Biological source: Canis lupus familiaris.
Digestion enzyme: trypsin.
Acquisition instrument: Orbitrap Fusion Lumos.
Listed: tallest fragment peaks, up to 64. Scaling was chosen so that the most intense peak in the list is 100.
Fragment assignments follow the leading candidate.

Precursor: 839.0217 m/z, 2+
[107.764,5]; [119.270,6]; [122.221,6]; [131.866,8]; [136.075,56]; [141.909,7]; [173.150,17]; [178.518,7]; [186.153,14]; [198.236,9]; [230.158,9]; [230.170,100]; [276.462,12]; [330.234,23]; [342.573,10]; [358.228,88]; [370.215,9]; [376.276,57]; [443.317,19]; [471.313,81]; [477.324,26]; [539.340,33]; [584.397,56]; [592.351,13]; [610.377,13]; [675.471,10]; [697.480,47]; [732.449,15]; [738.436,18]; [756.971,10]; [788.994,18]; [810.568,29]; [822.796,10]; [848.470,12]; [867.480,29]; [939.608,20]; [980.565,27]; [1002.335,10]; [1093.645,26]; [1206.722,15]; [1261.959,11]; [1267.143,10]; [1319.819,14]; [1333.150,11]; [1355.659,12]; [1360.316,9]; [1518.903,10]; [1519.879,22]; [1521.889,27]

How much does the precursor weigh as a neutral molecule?
1676.029 Da, from (m/z − 1.00728) × 2.

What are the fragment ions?
376.28 [y1], 539.34 [y2], 610.38 [y3], 738.44 [y4], 867.48 [y5], 980.57 [y6], 1093.65 [y7], 1206.72 [y8], 1319.82 [y9], 358.23 [b1], 471.31 [b2], 584.40 [b3], 697.48 [b4], 810.57 [b5], 939.61 [b6], 330.23 [a1], 443.32 [a2], 136.08 [immonium Y], 230.17 [cleaved tag]

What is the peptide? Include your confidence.
(+229.16)-QIILLEQAYK(+229.16) (99%)

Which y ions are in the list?
y1, y2, y3, y4, y5, y6, y7, y8 and y9.

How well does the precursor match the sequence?
The deviation from the calculated m/z of 839.0212 is +0.6 ppm.

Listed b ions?
b1, b2, b3, b4, b5 and b6.